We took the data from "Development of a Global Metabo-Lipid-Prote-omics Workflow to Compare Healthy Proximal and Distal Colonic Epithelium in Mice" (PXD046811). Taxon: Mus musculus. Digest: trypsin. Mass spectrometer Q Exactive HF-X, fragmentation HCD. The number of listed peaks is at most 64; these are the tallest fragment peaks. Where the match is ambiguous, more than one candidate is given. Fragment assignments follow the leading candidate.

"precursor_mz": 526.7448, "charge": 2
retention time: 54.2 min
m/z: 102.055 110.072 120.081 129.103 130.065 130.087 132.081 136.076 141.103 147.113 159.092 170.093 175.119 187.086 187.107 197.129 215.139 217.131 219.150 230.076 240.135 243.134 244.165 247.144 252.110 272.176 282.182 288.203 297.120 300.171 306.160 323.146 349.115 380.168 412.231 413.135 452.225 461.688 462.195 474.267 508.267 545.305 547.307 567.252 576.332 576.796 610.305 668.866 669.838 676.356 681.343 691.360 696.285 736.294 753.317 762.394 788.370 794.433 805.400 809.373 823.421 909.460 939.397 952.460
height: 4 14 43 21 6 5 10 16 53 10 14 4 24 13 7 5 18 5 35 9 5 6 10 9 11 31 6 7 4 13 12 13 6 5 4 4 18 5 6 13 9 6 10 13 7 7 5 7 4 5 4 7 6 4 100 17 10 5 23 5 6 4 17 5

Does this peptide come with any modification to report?
No, none to report.

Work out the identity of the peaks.
175.119 -> y1, 452.225 -> y3, 567.252 -> y4, 753.317 -> y6, 939.397 -> y7, 300.171 -> b2, 736.294 -> y6-17, 461.688 -> y7-17^2, 272.176 -> a2, 102.055 -> imm. E, 136.076 -> imm. Y, 159.092 -> imm. W

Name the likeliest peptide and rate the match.
LWGEDYNR
Confidence: high, 99%

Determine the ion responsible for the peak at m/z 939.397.
The ion at m/z 939.397 is y7, corresponding to the last 7 residues (WGEDYNR), charge 1+.